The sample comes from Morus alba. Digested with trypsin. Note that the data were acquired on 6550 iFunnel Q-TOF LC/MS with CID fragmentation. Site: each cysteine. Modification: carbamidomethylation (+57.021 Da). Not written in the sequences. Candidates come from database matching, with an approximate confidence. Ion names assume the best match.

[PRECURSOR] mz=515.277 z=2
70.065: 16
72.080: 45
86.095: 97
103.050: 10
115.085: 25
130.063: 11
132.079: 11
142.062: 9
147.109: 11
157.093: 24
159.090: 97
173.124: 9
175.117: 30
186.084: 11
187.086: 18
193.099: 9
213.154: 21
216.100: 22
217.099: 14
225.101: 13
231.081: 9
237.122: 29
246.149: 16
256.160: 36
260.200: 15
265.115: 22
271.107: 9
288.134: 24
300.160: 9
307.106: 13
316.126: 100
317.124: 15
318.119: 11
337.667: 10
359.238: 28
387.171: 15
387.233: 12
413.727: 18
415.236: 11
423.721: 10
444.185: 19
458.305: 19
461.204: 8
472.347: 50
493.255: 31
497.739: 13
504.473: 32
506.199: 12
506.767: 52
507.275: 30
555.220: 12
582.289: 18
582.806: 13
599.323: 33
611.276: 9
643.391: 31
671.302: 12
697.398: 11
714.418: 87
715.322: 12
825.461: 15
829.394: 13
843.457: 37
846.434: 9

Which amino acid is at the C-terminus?
Arginine (R)

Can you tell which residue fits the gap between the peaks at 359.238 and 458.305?
A gap of 99.067 fits valine (V), residue mass 99.068.

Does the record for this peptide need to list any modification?
The answer is no.

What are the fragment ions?
72.08  imm. V
86.10  imm. L/I
159.09  imm. W
175.12  y1
186.08  int GQ
288.13  a2
316.13  b2
359.24  y3
413.73  y8-NH3 2+
444.19  b4
458.31  y4
506.77  p-NH3 2+
555.22  b5-NH3
643.39  y6
671.30  b6
697.40  y7-NH3
714.42  y7
825.46  y8-H2O
843.46  y8

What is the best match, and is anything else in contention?
WEAGQVLAR
Probability: 99%
Competing matches: -

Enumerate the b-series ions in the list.
b2, b4 and b6.

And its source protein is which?
Aminopeptidase N (L484_024255, W9QHB9, Morus notabilis), residues 642 to 650.

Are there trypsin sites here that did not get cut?
The peptide contains none.

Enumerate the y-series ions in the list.
y1, y3, y4, y6, y7 and y8.